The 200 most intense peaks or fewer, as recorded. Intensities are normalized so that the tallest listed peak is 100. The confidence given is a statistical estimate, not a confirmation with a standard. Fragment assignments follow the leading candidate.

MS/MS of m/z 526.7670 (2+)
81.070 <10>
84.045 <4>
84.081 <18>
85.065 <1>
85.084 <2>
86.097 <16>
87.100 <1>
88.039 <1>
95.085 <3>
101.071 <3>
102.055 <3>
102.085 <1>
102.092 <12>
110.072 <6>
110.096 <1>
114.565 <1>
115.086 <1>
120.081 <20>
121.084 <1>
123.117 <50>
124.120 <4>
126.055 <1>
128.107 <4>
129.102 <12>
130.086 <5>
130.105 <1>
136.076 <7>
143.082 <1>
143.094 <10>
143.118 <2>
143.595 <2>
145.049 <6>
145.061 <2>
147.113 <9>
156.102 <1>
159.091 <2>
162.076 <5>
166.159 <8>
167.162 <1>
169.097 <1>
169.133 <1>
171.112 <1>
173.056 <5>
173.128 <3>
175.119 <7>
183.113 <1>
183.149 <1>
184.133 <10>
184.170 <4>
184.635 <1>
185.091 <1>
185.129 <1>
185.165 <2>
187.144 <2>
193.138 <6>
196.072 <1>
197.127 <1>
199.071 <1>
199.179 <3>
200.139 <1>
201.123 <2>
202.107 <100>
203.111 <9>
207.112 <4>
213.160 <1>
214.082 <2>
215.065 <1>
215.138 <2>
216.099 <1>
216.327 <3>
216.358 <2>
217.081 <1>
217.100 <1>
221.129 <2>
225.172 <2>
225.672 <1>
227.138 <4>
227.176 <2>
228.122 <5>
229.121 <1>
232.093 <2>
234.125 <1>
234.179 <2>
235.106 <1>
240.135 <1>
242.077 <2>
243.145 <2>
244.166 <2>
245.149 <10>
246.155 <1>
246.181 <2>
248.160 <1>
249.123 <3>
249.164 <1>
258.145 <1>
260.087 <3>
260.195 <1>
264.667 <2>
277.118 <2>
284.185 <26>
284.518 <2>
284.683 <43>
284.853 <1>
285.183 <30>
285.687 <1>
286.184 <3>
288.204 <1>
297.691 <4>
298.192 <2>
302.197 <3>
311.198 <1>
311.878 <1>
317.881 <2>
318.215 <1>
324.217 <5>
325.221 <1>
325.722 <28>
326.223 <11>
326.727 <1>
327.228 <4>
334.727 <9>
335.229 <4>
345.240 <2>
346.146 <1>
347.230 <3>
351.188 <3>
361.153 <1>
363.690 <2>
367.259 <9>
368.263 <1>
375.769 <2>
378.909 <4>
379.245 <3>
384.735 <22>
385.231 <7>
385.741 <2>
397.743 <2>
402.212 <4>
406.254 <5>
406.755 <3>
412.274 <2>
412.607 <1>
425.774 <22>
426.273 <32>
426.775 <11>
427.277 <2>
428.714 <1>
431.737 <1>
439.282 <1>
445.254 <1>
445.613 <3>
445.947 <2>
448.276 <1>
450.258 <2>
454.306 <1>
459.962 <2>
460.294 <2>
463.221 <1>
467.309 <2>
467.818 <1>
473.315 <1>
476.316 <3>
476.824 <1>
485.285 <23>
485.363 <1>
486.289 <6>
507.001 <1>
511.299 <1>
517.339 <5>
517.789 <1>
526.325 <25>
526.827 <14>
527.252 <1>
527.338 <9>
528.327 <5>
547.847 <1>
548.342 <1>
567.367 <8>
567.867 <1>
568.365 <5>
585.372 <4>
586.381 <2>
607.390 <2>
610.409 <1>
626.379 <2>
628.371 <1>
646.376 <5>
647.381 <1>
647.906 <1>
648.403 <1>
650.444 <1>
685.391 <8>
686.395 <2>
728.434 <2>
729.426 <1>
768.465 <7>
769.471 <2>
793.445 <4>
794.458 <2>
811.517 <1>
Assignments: 84.045 Imm-E-H2O, 84.081 Imm-K-NH3, 85.084 Imm-K-NH3 isotope, 86.097 Imm-L/I, 87.100 Imm-L/I isotope, 88.039 a1, 102.055 Imm-E, 120.081 Imm-F, 121.084 Imm-F isotope, 129.102 y1-H2O, 130.086 y1-NH3, 130.105 y1-H2O isotope, 145.061 a2, 147.113 y1, 173.056 b2, 232.093 a3, 242.077 b3-H2O, 246.181 y2, 260.087 b3, 347.230 y3, 431.737 y8-H2O(2+), 517.339 y5, 628.371 y6-H2O, 646.376 y6, 647.381 y6 isotope, 793.445 y7
Peptide matches: {"DGSFEGLTVK": "fairly confident, 90%"}
Modified residues: none | Formula: C46H73N11O17 | Calculated mass: 1051.5186 Da | Backbone bonds with an ion: 7 of 9 | Observed mass: 1051.519 Da | Order not shown by the fragments: D1-G2, G6-L7

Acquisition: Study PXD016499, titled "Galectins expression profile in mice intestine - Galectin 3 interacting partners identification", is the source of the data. The sample was taken from Mus musculus. Sample conditions: strain: C57BL/6; material: jejunum enterocytes. Protease: trypsin. Fragmentation method: HCD.